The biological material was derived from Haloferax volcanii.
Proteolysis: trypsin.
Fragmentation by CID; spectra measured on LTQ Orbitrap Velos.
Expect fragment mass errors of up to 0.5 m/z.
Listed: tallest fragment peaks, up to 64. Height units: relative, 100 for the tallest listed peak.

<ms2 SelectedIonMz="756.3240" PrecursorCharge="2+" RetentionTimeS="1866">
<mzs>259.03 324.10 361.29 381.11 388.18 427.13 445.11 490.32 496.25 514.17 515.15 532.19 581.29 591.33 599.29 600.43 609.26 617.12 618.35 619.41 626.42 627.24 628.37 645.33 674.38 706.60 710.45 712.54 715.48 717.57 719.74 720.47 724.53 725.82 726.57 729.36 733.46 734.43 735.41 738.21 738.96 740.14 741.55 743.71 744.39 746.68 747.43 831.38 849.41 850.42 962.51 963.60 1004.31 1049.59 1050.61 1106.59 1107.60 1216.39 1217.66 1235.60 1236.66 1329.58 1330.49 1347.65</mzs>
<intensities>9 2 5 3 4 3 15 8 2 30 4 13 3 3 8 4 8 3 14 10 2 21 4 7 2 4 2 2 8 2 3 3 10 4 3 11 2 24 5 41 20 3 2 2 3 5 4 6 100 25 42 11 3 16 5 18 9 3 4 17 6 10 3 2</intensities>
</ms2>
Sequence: EM[Oxidation]EGSIDDEETIK
Probability correct: 0.99
Next best: none
Modifications: oxidation on M2
Theoretical neutral mass: 1510.6345 Da
Cleavages seen: 9 of 12
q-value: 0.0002
Protein match: DNA repair and recombination protein RadA (radA, Q48328)
Stretches of unproven order: E1-M2, T11-K13
Peak assignments: 849.41 [y(7)], 962.51 [y(8)], 850.42 [y(7) iso1], 734.43 [y(6)], 1106.59 [y(10)], 1235.60 [y(11)], 1049.59 [y(9)], 445.11 [b(4)-H2O], 618.35 [y(11) 2+], 532.19 [b(5)-H2O], 963.60 [y(8) iso1], 619.41 [y(5)], 259.03 [b(2)-H2O], 1107.60 [y(10) iso1], 490.32 [y(4)], 645.33 [b(6)-H2O], 831.38 [y(7)-H2O], 1236.66 [y(11) iso1], 361.29 [y(3)], 1050.61 [y(9) iso1], 735.41 [y(6) iso1], 388.18 [b(3)-H2O], 1217.66 [y(11)-H2O], 747.43 [prec-H2O 2+], 1004.31 [b(9)-H2O], 1347.65 [b(12)-H2O]